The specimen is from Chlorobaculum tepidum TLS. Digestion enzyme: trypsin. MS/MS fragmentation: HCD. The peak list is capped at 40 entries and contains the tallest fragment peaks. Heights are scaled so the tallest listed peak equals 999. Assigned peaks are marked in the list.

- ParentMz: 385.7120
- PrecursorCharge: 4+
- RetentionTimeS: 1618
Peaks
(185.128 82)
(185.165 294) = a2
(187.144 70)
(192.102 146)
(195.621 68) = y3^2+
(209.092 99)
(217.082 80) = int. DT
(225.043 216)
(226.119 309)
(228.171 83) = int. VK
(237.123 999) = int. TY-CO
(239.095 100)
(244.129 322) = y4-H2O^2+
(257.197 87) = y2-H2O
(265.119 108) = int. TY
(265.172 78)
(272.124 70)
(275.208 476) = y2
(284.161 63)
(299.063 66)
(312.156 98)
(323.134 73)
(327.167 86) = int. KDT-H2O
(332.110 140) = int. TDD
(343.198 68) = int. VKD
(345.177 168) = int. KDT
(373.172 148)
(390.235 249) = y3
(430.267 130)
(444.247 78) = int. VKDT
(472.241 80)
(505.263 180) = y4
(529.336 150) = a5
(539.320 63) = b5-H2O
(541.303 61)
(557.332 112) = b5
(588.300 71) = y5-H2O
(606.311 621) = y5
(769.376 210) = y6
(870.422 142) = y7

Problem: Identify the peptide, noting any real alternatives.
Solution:
- IVKDTITYTDDKK - 0.99

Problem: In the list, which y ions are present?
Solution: y2, y3, y4, y5, y6 and y7.

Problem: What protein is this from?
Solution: Outer membrane protein assembly factor BamA (CT0266, Q8KFQ6), residues 278 to 290.